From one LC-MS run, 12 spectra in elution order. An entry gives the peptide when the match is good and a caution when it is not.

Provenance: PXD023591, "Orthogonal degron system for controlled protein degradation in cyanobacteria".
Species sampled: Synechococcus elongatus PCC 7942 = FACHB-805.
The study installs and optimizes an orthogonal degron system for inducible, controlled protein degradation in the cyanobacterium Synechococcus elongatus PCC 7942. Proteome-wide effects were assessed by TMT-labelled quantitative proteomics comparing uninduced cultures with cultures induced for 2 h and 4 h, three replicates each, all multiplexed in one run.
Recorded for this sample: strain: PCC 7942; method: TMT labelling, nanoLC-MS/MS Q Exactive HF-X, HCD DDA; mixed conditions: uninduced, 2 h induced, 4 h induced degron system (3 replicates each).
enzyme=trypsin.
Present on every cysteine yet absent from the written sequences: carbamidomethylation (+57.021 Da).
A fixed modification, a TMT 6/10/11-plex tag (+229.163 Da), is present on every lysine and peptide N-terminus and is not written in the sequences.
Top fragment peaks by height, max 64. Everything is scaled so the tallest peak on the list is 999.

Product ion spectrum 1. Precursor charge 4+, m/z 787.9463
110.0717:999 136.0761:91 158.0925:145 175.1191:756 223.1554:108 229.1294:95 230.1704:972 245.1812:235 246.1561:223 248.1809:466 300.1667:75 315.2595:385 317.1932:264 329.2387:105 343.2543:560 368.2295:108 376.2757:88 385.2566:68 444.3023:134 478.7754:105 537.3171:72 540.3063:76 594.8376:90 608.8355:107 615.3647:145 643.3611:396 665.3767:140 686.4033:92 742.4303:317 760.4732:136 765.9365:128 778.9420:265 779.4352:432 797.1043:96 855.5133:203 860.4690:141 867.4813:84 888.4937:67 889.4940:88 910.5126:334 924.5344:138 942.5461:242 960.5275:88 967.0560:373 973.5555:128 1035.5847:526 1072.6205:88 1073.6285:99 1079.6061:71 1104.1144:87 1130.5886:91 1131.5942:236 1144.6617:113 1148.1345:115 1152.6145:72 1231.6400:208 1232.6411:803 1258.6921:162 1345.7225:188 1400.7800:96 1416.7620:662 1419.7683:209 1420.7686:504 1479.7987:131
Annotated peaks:
ion	m/z
y1 +R	175.1191
y3 +PI	385.2566
y6 +YVL	760.4732
y12	1479.7987
y15++ +IAR	910.5126
y16++ +I	967.0560
y17++ +H	1035.5847
y18++ +H	1104.1144
b1 +V	329.2387
b5	643.3611
b6 +V	742.4303
b7 +L	855.5133
b8 +S	942.5461
b9 +H	1079.6061
b9++	540.3063
b10++ +H	608.8355
b11++ +I	665.3767
b20+++	797.1043
y1-NH3	158.0925
y3-NH3	368.2295
b8-H2O	924.5344
a5	615.3647
imm H	110.0717
imm Y	136.0761
whole tag	230.1704
Leading candidate: VAGGEVLSHHIIARPHENLEYVLPIR
Conf.: 0.90
Chemical formula: C140[13C]4H231N40[15N]O38; Monoisotopic mass: 3147.7508 Da; Intensity explained: 46%; Backbone bonds with an ion: 12 of 25; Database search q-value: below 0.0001

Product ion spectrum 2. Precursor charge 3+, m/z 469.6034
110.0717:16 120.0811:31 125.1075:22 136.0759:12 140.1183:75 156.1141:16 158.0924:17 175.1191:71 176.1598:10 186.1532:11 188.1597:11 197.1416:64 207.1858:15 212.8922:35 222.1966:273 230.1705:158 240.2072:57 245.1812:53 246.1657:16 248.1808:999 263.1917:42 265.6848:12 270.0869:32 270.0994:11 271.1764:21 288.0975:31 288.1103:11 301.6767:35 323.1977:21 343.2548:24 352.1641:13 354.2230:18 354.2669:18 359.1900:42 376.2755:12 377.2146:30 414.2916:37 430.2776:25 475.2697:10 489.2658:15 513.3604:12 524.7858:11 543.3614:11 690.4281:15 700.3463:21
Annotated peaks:
ion	m/z
y1 +R	175.1191
y4 +AAL	430.2776
y5 +L	543.3614
y6 +F	690.4281
b3++ +RTD	301.6767
b4++ +D	359.1900
b6++ +FL	489.2658
b7++ +A	524.7858
y1-NH3	158.0924
y2-NH3	271.1764
b4-NH3	700.3463
imm F	120.0811
whole tag	230.1705
Leading candidate: RTDDFLAALR
Conf.: 0.90
Chemical formula: C59[13C]4H104N17[15N]O18; Monoisotopic mass: 1405.7881 Da; Intensity explained: 19%; Backbone bonds with an ion: 6 of 9; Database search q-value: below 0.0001

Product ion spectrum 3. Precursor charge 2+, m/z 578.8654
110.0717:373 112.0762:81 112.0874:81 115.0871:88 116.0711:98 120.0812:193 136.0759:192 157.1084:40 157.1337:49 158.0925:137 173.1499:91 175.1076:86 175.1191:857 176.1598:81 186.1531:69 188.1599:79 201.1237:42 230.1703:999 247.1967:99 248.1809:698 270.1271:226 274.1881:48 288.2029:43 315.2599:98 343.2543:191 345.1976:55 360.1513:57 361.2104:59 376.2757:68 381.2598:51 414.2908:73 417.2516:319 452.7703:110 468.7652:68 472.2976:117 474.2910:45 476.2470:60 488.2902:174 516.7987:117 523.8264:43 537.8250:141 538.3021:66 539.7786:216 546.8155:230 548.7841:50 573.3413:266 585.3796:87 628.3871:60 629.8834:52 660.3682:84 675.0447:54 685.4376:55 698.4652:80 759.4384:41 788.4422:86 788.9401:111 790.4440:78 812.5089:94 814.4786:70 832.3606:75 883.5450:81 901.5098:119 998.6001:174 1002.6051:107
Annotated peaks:
ion	m/z
y1 +R	175.1191
y2 +V	274.1881
y6	685.4376
y7 +E	814.4786
b1 +I	343.2543
b2 +E	472.2976
b3 +I	585.3796
b4 +L	698.4652
b5 +N	812.5089
b6 +A	883.5450
y1-H2O	157.1084
y1-NH3	158.0925
a1	315.2599
imm R-NH3	112.0874
whole tag	230.1703
Leading candidate: IEILNAVR
Conf.: 0.99
Chemical formula: C49[13C]4H94N13[15N]O14; Monoisotopic mass: 1155.7178 Da; Intensity explained: 34%; Backbone bonds with an ion: 7 of 7; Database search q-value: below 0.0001

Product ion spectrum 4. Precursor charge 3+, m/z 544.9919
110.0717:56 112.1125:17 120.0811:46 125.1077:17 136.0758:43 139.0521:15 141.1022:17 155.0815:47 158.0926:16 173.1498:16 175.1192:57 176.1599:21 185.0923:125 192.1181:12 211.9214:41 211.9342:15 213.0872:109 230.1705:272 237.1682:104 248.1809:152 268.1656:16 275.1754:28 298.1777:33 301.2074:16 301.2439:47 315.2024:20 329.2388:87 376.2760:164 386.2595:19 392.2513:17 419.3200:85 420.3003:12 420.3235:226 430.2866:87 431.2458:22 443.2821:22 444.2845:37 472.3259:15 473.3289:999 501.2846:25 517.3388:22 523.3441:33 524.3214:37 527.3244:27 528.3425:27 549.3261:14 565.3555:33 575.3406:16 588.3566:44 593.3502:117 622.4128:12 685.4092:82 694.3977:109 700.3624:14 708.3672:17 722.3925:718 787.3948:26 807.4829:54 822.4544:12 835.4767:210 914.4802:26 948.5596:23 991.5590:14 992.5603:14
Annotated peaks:
ion	m/z
y1 +K	376.2760
y2 +P	473.3289
y2++	237.1682
y3 +D	588.3566
y4 +P	685.4092
b1 +V	329.2388
b2 +T	430.2866
b3 +Y	593.3502
b4 +E	722.3925
b5 +I	835.4767
b6 +I	948.5596
b3-H2O	575.3406
a1	301.2439
a3	565.3555
a4	694.3977
a5	807.4829
int. PD-CO	185.0923
int. PD	213.0872
imm Y	136.0758
whole tag	230.1705
Leading candidate: VTYEIIPDPK
Conf.: 0.99
Chemical formula: C71[13C]8H127N13[15N]2O21; Monoisotopic mass: 1631.9540 Da; Intensity explained: 71%; Backbone bonds with an ion: 9 of 9; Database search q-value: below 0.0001

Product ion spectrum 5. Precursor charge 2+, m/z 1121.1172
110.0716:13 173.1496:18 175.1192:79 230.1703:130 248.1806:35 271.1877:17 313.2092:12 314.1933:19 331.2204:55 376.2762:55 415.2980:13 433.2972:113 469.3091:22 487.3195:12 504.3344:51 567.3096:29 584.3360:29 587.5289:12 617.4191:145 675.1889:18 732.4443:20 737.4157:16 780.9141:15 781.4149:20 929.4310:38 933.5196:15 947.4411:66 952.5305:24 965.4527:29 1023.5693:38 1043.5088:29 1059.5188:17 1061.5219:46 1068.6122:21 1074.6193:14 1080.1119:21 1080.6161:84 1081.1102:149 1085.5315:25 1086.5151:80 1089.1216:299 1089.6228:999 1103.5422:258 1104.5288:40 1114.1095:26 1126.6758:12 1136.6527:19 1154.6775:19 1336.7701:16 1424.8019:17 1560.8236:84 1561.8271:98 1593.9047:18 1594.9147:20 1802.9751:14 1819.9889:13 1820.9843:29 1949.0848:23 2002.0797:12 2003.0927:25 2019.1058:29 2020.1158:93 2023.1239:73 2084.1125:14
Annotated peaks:
ion	m/z
y1 +K	376.2762
y2 +G	433.2972
y3 +A	504.3344
y4 +L	617.4191
y5 +D	732.4443
y7 +GY	952.5305
y8 +A	1023.5693
y9 +I	1136.6527
y11 +SL	1336.7701
y14 +AVS	1593.9047
b2-CH4SO	469.3091
b3-CH4SO	584.3360
b9-CH4SO	1154.6775
b13-CH4SO	1560.8236
precursor-CH4SO++	1089.1216
whole tag	230.1703
b13-CH4SO isotope	1561.8271
y14 isotope	1594.9147
Leading candidate: M(ox)RDAVSSLIAGYDLAGK
Conf.: 0.90
Chemical formula: C92[13C]8H167N23[15N]2O30S; Monoisotopic mass: 2240.2240 Da; Intensity explained: 31%; Backbone bonds with an ion: 10 of 16; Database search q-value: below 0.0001

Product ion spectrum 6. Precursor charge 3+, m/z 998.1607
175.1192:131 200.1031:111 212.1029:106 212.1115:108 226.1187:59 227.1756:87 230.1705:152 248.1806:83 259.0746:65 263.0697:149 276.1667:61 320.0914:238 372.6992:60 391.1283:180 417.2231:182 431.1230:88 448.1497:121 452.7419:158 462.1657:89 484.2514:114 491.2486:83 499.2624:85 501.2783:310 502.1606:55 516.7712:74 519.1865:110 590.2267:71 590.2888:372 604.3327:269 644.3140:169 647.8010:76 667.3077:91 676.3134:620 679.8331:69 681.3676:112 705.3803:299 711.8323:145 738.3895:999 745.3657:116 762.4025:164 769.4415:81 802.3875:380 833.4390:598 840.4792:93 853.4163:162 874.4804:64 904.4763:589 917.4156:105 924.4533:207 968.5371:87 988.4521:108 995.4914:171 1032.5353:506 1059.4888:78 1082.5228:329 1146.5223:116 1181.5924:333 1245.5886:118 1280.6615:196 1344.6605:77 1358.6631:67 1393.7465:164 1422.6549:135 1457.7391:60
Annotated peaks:
ion	m/z
y9++	647.8010
y10++ +G	676.3134
y10-H2O++	667.3077
whole tag	230.1705
Leading candidate: KYRNPSNCYGEESNAVCEK
Conf.: 0.60
Lower-ranked matches: YREAVRHYEQSVAIDPDQSSAWR 0.15
Different peptides fit this precursor.

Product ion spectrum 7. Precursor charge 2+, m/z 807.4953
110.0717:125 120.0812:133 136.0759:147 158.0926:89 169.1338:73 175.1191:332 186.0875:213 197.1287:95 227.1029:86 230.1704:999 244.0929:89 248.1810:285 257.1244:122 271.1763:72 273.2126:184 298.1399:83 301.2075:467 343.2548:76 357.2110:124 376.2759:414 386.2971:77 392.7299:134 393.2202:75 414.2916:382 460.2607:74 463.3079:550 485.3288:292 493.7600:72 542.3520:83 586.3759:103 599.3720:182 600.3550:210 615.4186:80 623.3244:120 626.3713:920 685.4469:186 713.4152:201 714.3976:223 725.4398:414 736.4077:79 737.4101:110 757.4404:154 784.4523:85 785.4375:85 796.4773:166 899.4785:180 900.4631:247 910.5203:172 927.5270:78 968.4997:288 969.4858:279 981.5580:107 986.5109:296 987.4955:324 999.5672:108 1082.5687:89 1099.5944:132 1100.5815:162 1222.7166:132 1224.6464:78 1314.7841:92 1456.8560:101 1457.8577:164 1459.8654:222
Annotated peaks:
ion	m/z
y1 +R	175.1191
y5	615.4186
b1 +A	301.2075
b2 +L	414.2916
b3 +Q	542.3520
b6 +SAG	757.4404
b8 +LE	999.5672
y1-NH3	158.0926
y2-NH3	271.1763
b8-H2O	981.5580
a1	273.2126
a2	386.2971
whole tag	230.1704
Leading candidate: ALQSAGLEITLIR
Conf.: 0.99
Chemical formula: C69[13C]4H129N18[15N]O21; Monoisotopic mass: 1612.9715 Da; Intensity explained: 25%; Backbone bonds with an ion: 6 of 12; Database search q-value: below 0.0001

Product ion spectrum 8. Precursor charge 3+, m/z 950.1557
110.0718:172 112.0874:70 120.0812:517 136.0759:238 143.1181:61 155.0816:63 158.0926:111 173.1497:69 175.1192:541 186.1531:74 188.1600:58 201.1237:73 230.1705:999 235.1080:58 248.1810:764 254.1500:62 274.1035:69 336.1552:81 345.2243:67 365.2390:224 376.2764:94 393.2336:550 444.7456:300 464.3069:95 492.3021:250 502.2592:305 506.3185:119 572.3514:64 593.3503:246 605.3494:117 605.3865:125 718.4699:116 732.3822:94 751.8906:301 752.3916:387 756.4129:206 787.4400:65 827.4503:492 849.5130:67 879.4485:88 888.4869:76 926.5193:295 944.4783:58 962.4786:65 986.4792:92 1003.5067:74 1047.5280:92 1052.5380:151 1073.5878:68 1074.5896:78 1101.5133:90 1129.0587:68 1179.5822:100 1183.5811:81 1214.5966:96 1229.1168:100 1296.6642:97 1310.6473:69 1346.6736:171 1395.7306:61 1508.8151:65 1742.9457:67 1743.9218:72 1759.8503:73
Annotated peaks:
ion	m/z
y1 +R	175.1192
y3 +GL	345.2243
y5 +LN	572.3514
y6 +C	732.3822
y7 +R	888.4869
y7++	444.7456
y8 +D	1003.5067
y8++	502.2592
y13++	751.8906
b1 +Y	393.2336
b2 +V	492.3021
b3 +T	593.3503
b4 +Y	756.4129
b5 +A	827.4503
b6 +V	926.5193
b7 +F	1073.5878
b10 +TGD	1346.6736
y1-NH3	158.0926
y8-NH3	986.4792
y9-NH3	1101.5133
y10-NH3	1214.5966
a1	365.2390
a2	464.3069
precursor-NH3+++	944.4783
int. VT	201.1237
int. YA	235.1080
int. TGD	274.1035
int. TYA	336.1552
imm R-NH3	112.0874
imm F	120.0812
imm Y	136.0759
whole tag	230.1705
y13++ isotope	752.3916
b7 isotope	1074.5896
Leading candidate: YVTYAVFTGDASILDDRCLNGLR
Conf.: 0.99
Chemical formula: C123[13C]4H199N32[15N]O39S; Monoisotopic mass: 2847.4428 Da; Intensity explained: 69%; Backbone bonds with an ion: 14 of 22; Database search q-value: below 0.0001
Looks chimeric with: YLVLMPYSSGVSLSR (2+, m/z 951.02): b2 506.3185, b3 605.3865, b4 718.4699, b5 849.5130, y10 1052.5380, y11 1183.5811, y12 1296.6642, y13 1395.7306, y14 1508.8151

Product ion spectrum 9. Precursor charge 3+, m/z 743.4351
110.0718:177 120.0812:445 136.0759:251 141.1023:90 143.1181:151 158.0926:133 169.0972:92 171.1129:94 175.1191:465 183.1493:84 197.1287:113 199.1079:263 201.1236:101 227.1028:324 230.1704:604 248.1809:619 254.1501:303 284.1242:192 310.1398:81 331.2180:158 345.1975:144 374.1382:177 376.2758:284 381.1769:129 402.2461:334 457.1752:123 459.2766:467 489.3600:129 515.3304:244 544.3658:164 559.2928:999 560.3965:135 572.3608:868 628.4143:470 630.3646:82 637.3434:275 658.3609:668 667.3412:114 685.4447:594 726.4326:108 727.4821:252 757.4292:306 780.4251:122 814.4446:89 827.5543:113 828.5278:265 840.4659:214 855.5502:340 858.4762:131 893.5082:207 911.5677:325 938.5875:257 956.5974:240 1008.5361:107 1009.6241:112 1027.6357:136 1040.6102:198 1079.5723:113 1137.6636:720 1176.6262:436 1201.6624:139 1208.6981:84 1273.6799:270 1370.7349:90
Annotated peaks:
ion	m/z
y1 +R	175.1191
y4 +GGL	402.2461
y5 +I	515.3304
y6 +L	628.4143
y7 +V	727.4821
y8 +T	828.5278
y11 +PEM(ox)	1201.6624
b1 +T	331.2180
b2 +Q	459.2766
b3 +L	572.3608
b4 +L	685.4447
b6 +GL	855.5502
b7 +T	956.5974
b8 +A	1027.6357
y1-NH3	158.0926
y9-CH4SO	911.5677
y10-CH4SO	1040.6102
y11-CH4SO	1137.6636
y12-CH4SO	1208.6981
b7-H2O	938.5875
b8-H2O	1009.6241
a3	544.3658
a6	827.5543
int. PEM(ox)	374.1382
whole tag	230.1704
Leading candidate: TQLLGLTAPEM(ox)TVLIGGLR
Conf.: 0.99
Chemical formula: C96[13C]4H175N24[15N]O29S; Monoisotopic mass: 2227.2813 Da; Intensity explained: 48%; Backbone bonds with an ion: 13 of 18; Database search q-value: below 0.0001
Looks chimeric with: DVDVVTPPPADILTEVYR (3+, m/z 743.41): b3 559.2928, b4 658.3609, y5 667.3412, b5 757.4292, y6 780.4251, b6 858.4762, y7 893.5082, y8 1008.5361, y9 1079.5723, y10 1176.6262, y11 1273.6799, y12 1370.7349

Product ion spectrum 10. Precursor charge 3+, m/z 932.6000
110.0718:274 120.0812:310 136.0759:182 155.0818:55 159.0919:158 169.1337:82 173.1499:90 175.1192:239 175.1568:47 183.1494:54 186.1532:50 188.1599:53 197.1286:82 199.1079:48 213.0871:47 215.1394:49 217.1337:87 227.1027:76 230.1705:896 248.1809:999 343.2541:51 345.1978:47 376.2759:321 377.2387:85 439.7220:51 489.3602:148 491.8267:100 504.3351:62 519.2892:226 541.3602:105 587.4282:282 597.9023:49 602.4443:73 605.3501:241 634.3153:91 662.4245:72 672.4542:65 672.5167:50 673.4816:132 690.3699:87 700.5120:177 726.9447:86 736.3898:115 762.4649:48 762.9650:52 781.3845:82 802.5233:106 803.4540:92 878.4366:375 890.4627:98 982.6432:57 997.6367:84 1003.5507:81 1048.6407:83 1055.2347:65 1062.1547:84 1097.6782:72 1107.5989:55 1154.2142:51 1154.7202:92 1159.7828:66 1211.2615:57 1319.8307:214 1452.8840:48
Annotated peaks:
ion	m/z
y1 +K	376.2759
y2 +L	489.3602
y3 +L	602.4443
y4 +A	673.4816
y5 +E	802.5233
y6 +K	1159.7828
y8++ +AL	672.4542
y15++	1048.6407
b1 +K	587.4282
b2 +L	700.5120
b5 +PAN	982.6432
b5++	491.8267
b6++ +V	541.3602
b7++ +I	597.9023
b8++ +E	662.4245
b9 +E	1452.8840
b9++	726.9447
b10++ +A	762.4649
b12++ +LK	997.6367
b13++ +E	1062.1547
b14++ +A	1097.6782
b15++ +L	1154.2142
a2	672.5167
whole tag	230.1705
b10++ isotope	762.9650
b15++ isotope	1154.7202
Leading candidate: KLPANVIEEALKEALLK
Conf.: 0.99
Chemical formula: C118[13C]16H231N25[15N]4O33; Monoisotopic mass: 2794.7707 Da; Intensity explained: 40%; Backbone bonds with an ion: 14 of 16; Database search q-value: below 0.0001

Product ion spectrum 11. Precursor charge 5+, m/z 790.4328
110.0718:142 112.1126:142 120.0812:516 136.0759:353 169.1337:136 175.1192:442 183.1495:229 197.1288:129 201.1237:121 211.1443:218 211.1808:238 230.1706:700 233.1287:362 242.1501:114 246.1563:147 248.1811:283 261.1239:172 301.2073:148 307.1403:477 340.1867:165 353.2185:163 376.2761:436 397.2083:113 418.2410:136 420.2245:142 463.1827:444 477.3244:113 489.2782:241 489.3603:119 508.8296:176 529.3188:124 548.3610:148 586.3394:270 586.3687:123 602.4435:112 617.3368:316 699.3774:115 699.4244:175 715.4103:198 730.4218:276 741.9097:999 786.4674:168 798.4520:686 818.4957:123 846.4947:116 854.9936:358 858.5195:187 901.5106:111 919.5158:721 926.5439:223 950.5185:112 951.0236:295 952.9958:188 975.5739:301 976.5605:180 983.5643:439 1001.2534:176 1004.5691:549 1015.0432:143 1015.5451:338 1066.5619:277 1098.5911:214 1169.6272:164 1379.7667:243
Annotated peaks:
ion	m/z
y1 +R	175.1192
y4 +AAT	418.2410
y5 +A	489.2782
y6 +Q	617.3368
y7 +I	730.4218
y9 +PV	926.5439
y10 +G	983.5643
y11 +D	1098.5911
y12 +A	1169.6272
y14 +PL	1379.7667
b12++	741.9097
b13++ +L	798.4520
b14++ +I	854.9936
b15++ +E	919.5158
b17++ +LG	1004.5691
int. DPLA	397.2083
int. PYSD	463.1827
imm Y	136.0759
whole tag	230.1706
Leading candidate: QALLALDREGADLIELGVPYSDPLADGPVIQAAATR
Conf.: 0.90
Chemical formula: C172[13C]4H288N45[15N]O56; Monoisotopic mass: 3947.1207 Da; Intensity explained: 46%; Backbone bonds with an ion: 15 of 35; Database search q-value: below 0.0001
Looks chimeric with: DLLQFVSDRPAISLDEVESVEAIVQR (4+, m/z 790.18): y5 586.3687, b4 699.4244, y6 715.4103, b5 846.4947, y8 901.5106

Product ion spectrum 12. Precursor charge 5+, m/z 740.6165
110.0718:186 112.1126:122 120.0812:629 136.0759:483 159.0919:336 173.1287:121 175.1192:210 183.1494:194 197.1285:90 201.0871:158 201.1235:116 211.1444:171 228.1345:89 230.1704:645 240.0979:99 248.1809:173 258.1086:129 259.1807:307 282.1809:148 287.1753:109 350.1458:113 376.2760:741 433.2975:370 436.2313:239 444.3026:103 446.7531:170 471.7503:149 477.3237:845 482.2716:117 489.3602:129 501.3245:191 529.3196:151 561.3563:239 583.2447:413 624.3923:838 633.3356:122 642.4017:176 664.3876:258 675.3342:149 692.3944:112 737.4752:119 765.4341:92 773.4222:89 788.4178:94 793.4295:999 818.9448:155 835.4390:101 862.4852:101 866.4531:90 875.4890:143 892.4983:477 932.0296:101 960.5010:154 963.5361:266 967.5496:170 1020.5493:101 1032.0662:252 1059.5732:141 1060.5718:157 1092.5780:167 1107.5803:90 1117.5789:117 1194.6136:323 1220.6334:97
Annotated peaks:
ion	m/z
y1 +K	376.2760
y2 +T	477.3237
y3 +F	624.3923
y4 +L	737.4752
b2 +TL	444.3026
b3 +G	501.3245
b4 +Y	664.3876
b5 +E	793.4295
b6 +V	892.4983
b7 +A	963.5361
b8 +E	1092.5780
b9 +Q	1220.6334
a5	765.4341
int. SL-CO	173.1287
int. LP-CO	183.1494
int. AE	201.0871
int. SL	201.1235
int. LP	211.1444
int. EQ-H2O	240.0979
int. EQ	258.1086
int. APL	282.1809
int. PDH	350.1458
int. PDHIVA	633.3356
imm H	110.0718
imm F	120.0812
imm Y	136.0759
imm W	159.0919
whole tag	230.1704
Leading candidate: TLGYEVAEQLGWQLPDHIVAPLASGSLFTK
Conf.: 0.90
Chemical formula: C166[13C]8H270N38[15N]2O48; Monoisotopic mass: 3698.0125 Da; Intensity explained: 60%; Backbone bonds with an ion: 12 of 29; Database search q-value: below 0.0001